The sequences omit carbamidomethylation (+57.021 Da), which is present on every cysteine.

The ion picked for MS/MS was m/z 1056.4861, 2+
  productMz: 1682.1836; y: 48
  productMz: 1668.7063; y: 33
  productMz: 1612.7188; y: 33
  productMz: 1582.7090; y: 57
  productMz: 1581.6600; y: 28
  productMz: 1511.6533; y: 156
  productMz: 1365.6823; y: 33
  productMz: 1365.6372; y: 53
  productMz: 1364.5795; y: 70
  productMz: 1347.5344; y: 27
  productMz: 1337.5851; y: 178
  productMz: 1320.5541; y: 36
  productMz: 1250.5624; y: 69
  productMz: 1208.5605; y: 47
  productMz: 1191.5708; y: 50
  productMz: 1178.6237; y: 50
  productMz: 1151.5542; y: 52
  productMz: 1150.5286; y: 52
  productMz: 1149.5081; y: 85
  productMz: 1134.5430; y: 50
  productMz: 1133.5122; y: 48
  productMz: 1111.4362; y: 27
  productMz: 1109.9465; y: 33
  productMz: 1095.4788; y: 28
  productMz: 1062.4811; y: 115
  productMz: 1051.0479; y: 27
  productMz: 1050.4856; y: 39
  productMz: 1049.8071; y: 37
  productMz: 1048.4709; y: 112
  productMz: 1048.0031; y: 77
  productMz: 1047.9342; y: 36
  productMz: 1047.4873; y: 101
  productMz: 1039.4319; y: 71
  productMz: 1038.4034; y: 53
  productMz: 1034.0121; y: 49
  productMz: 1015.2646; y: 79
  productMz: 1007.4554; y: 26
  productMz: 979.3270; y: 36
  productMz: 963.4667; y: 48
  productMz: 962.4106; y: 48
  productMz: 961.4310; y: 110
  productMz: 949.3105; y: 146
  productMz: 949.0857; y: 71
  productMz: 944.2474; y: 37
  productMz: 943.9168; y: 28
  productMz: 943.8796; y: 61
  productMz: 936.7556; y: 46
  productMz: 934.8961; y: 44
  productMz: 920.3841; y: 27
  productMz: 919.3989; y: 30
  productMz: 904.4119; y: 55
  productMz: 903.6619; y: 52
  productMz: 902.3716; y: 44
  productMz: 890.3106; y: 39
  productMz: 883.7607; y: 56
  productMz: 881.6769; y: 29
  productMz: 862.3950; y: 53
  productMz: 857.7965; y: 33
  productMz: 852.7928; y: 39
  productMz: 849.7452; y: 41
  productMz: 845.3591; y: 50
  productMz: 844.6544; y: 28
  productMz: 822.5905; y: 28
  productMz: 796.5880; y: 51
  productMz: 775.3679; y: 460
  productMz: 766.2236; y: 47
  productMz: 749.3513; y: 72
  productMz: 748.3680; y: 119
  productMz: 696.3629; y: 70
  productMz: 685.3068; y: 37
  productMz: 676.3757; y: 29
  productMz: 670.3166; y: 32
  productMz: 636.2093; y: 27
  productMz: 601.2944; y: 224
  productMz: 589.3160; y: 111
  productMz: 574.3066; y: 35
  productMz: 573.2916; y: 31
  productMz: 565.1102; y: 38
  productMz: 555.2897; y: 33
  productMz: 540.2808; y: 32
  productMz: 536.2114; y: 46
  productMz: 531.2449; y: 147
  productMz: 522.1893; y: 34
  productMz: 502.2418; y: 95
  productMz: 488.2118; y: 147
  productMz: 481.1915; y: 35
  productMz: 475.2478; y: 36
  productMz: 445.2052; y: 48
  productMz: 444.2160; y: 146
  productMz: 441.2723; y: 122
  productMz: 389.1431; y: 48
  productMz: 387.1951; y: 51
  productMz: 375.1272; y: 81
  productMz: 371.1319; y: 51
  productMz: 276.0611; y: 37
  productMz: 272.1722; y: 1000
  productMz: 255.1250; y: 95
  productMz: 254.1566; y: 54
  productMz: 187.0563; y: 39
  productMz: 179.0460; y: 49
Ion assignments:
y2 +PR: 272.1722
y3 +D: 387.1951
y4 +G: 444.2160
y5 +S: 531.2449
y7 +PF: 775.3679
y8 +E: 904.4119
y9 +G: 961.4310
y10 +T: 1062.4811
y11 +S: 1149.5081
y12 +T: 1250.5624
y13 +N: 1364.5795
y14 +F: 1511.6533
b4: 502.2418
b5 +V: 601.2944
b6 +F: 748.3680
b7 +N: 862.3950
b8 +T: 963.4667
b9 +S: 1050.4856
b10 +T: 1151.5542
b11 +G: 1208.5605
b12 +E: 1337.5851
y17-NH3^2: 934.8961
b10-H2O: 1133.5122
b12-NH3: 1320.5541
precursor-H2O^2: 1047.4873
int. CD: 276.0611
int. ICD: 389.1431
int. ICDV: 488.2118
Likeliest peptide: LICDVFNTSTGEPFSGDPR (99%)
PTMs: only the fixed ones
Elemental formula: C91H138N24O32S
Monoisotopic mass: 2110.9630 Da
Error: -2.5 ppm
Backbone bonds with an ion: 13 of 18
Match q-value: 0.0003
Protein match: Glutamine synthetase 3 (glnA3, I3R176)
Location: 103-121
Protein's organism: Haloferax mediterranei
Observed mass: 2110.958 Da

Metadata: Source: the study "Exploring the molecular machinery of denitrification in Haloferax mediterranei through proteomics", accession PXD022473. The sample under study is from Haloferax mediterranei ATCC 33500. Sample conditions: strain: R-4 (ATCC 33500); material: membrane fraction (detergent micelles); genotype: wild type; treatment: anaerobic with 50 mM nitrate (denitrifying); time: 6 days anaerobic incubation; medium: 20% salt water with 0.5% yeast extract; extract: Triton X-100 solubilised membrane proteins; method: reversed-phase peptide LC, positive ESI QTOF, Auto MS/MS. Digest: trypsin. Peptides were fragmented with CID.